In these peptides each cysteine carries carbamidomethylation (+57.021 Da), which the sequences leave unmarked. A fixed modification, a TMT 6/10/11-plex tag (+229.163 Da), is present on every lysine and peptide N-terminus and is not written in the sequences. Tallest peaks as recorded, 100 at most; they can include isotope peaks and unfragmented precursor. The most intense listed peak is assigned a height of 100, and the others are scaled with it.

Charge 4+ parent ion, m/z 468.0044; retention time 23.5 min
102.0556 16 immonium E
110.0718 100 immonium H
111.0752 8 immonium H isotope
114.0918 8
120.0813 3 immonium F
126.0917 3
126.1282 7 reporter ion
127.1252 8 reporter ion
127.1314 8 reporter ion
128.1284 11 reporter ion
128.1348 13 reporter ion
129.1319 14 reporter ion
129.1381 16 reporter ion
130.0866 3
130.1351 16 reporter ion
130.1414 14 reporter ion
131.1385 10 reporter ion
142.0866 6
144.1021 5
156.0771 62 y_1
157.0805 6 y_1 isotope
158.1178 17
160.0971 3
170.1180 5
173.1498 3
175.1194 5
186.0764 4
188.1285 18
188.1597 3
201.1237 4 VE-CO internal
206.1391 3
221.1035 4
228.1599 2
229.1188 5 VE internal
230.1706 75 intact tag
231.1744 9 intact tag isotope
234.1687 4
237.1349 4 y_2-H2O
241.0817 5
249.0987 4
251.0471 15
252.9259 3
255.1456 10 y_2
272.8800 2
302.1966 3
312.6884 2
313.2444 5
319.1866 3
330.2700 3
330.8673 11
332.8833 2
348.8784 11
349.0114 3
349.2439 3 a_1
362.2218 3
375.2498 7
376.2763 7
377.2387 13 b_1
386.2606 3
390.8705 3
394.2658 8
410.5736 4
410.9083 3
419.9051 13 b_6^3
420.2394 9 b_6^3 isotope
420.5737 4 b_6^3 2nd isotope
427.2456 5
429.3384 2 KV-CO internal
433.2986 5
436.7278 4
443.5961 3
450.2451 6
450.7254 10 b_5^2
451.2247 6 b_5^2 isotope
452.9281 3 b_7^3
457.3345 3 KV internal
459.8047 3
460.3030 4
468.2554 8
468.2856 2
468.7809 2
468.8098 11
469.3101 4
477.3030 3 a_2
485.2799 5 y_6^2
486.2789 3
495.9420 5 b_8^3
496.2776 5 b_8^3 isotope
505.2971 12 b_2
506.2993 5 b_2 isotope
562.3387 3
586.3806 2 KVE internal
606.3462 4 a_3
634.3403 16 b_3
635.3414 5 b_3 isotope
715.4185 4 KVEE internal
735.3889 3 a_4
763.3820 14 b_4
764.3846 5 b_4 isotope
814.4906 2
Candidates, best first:
  FQEEHKVEEVH	very strong, 99%
Chemical formula: C78[13C]8H131N19[15N]2O25; Calculated monoisotopic mass: 1867.9834 Da; Precursor mass error: +2.7 ppm; Intensity explained: 68%; Backbone bonds with an ion: 10 of 10; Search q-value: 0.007; Protein match: Titin (Ttn, A2ASS6); Location: 11343-11353; Cleavage: one end was not made by the enzyme; Order not fixed by the main ion series: none

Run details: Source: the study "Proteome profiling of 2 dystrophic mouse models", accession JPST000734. The sample under study is from Mus musculus. Recorded for this sample: strain: C57BL/6 background; material: tibialis anterior muscle; health: mixed: healthy and Duchenne muscular dystrophy models; time: 16 weeks of age; multiplexed genotypes: wild type, mdx, mdx52 (3 mice each); fraction: IEF fraction 70. The digestion used trypsin. Spectra from Q Exactive, fragmentation method HCD.